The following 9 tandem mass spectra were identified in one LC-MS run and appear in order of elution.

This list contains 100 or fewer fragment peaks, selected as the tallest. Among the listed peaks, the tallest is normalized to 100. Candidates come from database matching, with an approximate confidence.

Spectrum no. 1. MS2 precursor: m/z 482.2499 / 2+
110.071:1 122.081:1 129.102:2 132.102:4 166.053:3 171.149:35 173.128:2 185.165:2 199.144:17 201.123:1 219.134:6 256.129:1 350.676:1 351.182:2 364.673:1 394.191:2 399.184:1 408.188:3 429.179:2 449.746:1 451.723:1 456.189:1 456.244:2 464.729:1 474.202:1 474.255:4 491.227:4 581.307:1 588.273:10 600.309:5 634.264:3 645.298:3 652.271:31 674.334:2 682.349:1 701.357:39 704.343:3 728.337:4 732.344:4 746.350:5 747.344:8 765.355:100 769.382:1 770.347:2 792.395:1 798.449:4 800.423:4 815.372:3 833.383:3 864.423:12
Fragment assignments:
mz,ion
166.053,y(1)
652.271,y(6)
765.355,y(7)
864.423,y(8)
199.144,b(2)
798.449,b(8)
588.273,y(6)-CH4SO
634.264,y(6)-H2O
701.357,y(7)-CH4SO
747.344,y(7)-H2O
800.423,y(8)-CH4SO
171.149,a(2)
Possible peptides:
- VVIGRSGEM[Oxidation], 0.99

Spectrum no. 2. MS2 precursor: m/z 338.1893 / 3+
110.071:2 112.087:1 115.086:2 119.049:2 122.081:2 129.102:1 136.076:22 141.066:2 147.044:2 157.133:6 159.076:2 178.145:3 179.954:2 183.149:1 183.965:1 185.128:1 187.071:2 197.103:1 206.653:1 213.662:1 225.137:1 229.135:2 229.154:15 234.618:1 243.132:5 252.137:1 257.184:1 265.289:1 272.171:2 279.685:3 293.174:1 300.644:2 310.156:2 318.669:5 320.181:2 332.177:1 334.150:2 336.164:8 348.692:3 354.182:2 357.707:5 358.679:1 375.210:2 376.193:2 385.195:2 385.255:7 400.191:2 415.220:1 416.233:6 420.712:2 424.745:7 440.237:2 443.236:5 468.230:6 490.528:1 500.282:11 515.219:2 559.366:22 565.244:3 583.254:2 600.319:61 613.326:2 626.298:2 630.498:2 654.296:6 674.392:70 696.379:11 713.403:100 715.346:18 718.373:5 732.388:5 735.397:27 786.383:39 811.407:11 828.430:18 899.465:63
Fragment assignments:
mz,ion
229.154,y(2)
385.255,y(3)
500.282,y(4)
713.403,y(6)
828.430,y(7)
899.465,y(8)
185.128,b(2)
320.181,y(5)-NH3^2+
696.379,y(6)-NH3
348.692,y(6)-NH3^2+
811.407,y(7)-NH3
157.133,a(2)
400.191,int ADGR
112.087,Imm-R-NH3
Possible peptides:
- LADGRDRPL, 0.99

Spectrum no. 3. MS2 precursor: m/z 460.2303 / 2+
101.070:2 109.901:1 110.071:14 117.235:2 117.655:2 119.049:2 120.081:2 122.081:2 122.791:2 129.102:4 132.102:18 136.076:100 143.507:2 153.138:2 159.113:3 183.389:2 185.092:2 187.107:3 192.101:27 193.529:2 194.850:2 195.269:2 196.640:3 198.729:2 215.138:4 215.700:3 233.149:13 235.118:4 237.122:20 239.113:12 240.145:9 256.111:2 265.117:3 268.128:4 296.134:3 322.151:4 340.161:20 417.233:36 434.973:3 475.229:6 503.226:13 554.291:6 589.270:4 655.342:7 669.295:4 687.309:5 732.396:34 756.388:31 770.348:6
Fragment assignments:
mz,ion
132.102,y(1)
233.149,y(2)
417.233,y(4)
554.291,y(5)
655.342,y(6)
756.388,y(7)
265.117,b(2)
503.226,b(4)
687.309,b(6)
215.138,y(2)-H2O
669.295,b(6)-H2O
770.348,b(7)-H2O
237.122,a(2)
475.229,a(4)
185.092,int PS
235.118,int HP
239.113,int TH
322.151,int HPS
340.161,int TTH
110.071,Imm-H
136.076,Imm-Y
Possible peptides:
- YTTHPSTL, 0.99

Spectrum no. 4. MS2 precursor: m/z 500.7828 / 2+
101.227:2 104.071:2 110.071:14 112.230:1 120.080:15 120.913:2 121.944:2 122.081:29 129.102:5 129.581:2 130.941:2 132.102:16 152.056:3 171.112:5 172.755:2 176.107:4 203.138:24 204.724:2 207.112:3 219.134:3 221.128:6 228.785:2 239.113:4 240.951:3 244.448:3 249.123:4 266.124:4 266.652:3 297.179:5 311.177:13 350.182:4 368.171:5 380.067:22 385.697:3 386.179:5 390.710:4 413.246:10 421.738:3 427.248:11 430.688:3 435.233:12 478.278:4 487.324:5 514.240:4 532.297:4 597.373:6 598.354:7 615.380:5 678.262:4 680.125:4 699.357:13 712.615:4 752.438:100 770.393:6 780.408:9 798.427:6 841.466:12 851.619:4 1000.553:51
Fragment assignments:
mz,ion
132.102,y(1)
203.138,y(2)
487.324,y(5)
615.380,y(6)
752.438,y(7)
427.248,y(8)^2+
249.123,b(2)
386.179,b(3)
514.240,b(4)
699.357,b(6)
350.182,b(6)^2+
798.427,b(7)
435.233,b(8)^2+
598.354,y(6)-NH3
368.171,b(3)-H2O
780.408,b(7)-H2O
390.710,b(7)-H2O^2+
221.128,a(2)
1000.553,precursor
171.112,int VA
239.113,int TH
266.124,int HQ
110.071,Imm-H
120.080,Imm-F
Possible peptides:
- FTHQGKVAL, 0.99

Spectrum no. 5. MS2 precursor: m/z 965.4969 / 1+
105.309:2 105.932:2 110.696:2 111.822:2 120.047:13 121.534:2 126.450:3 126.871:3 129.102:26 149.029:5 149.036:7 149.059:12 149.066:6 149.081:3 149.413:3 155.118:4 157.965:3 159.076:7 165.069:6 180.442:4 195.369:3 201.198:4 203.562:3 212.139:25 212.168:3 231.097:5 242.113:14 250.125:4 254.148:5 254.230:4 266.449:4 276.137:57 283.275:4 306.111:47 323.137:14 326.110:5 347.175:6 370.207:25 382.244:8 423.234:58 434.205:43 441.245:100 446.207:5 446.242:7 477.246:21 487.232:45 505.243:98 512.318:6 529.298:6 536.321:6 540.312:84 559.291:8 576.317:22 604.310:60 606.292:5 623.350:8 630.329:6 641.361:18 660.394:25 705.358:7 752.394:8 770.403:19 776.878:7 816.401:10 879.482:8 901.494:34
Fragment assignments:
mz,ion
660.394,y(6)
159.076,b(2)
306.111,b(3)
434.205,b(4)
505.243,b(5)
604.310,b(6)
705.358,b(7)
242.113,b(3)-CH4SO
370.207,b(4)-CH4SO
441.245,b(5)-CH4SO
487.232,b(5)-H2O
540.312,b(6)-CH4SO
641.361,b(7)-CH4SO
770.403,b(8)-CH4SO
477.246,a(5)
576.317,a(6)
901.494,precursor-CH4SO
347.175,int AM[Oxidation]K
446.242,int M[Oxidation]KAV
Possible peptides:
- SAM[Oxidation]KAVTEL, 0.99

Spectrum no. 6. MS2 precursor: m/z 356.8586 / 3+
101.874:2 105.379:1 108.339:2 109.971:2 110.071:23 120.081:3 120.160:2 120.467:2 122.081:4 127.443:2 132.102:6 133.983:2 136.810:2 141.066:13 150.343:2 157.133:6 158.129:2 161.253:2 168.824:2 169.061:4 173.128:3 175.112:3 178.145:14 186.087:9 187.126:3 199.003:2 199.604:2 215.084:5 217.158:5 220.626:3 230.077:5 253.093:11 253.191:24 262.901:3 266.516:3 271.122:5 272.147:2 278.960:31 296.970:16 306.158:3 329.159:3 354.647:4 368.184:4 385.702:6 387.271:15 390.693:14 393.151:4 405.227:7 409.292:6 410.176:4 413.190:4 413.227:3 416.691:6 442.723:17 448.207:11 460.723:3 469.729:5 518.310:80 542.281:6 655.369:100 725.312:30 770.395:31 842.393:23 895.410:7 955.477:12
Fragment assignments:
mz,ion
132.102,y(1)
387.271,y(3)
518.310,y(4)
655.369,y(5)
770.395,y(6)
385.702,y(6)^2+
442.723,y(7)^2+
955.477,y(8)
469.729,y(8)-NH3^2+
460.723,b(8)-NH3^2+
157.133,a(2)
186.087,int AN
230.077,int ND
253.093,int DH
110.071,Imm-H
Possible peptides:
- LANDHMRVI, 0.99

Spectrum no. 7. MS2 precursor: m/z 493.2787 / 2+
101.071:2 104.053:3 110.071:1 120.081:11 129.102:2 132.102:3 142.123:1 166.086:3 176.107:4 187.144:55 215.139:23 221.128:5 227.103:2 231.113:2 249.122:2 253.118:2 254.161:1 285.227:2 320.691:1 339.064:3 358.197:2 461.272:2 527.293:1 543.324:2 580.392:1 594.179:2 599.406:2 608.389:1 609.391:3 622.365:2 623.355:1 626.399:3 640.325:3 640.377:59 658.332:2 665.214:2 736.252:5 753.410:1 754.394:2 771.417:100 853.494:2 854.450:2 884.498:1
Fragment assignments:
mz,ion
132.102,y(1)
543.324,y(5)
640.377,y(6)
320.691,y(6)^2+
771.417,y(7)
884.498,y(8)
215.139,b(2)
753.410,b(7)
854.450,b(8)
622.365,y(6)-H2O
623.355,y(6)-NH3
754.394,y(7)-NH3
187.144,a(2)
254.161,int PR
104.053,Imm-M
Possible peptides:
- TIMPRGPTL, 0.99

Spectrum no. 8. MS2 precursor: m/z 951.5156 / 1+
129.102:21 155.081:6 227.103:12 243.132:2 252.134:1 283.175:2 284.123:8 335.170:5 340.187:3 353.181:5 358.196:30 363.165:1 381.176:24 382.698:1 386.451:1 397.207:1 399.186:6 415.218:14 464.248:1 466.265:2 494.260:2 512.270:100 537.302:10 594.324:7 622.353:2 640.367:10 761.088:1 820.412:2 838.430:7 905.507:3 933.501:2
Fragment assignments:
mz,ion
358.196,y(3)
415.218,y(4)
512.270,y(5)
640.367,y(6)
537.302,b(5)
594.324,b(6)
820.412,b(8)
243.132,y(2)-H2O
340.187,y(3)-H2O
397.207,y(4)-H2O
494.260,y(5)-H2O
622.353,y(6)-H2O
933.501,precursor-H2O
155.081,int PG
227.103,int PE
252.134,int PGP
283.175,int KPG
284.123,int GPE
381.176,int PGPE
Possible peptides:
- [Gln->pyro-Glu]-QSIKPGPEL, 0.99

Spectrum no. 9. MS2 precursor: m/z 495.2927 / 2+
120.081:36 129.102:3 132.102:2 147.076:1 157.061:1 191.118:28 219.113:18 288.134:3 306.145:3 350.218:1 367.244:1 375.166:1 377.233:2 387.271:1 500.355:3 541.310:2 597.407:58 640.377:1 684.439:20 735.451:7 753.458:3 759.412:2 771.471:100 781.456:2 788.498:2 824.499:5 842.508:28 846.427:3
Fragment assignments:
mz,ion
132.102,y(1)
387.271,y(3)
500.355,y(4)
597.407,y(5)
684.439,y(6)
771.471,y(7)
842.508,y(8)
219.113,b(2)
306.145,b(3)
759.412,b(7)
753.458,y(7)-H2O
377.233,y(7)-H2O^2+
824.499,y(8)-H2O
288.134,b(3)-H2O
375.166,b(4)-H2O
191.118,a(2)
367.244,int PLR
120.081,Imm-F
Possible peptides:
- FASSPLRVL, 0.99

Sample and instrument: The sample analysed here came from Homo sapiens. Sample details: strain: CD4.221 HLA-C*03:03 transfectant; material: B cell line cells; treatment: HIV-1 NL4-3 infection; extract: HLA class I-bound peptides (W6/32 immunoprecipitation). The experiment did not involve protease digestion of the sample. Mass spectrometer used: Orbitrap Fusion Lumos.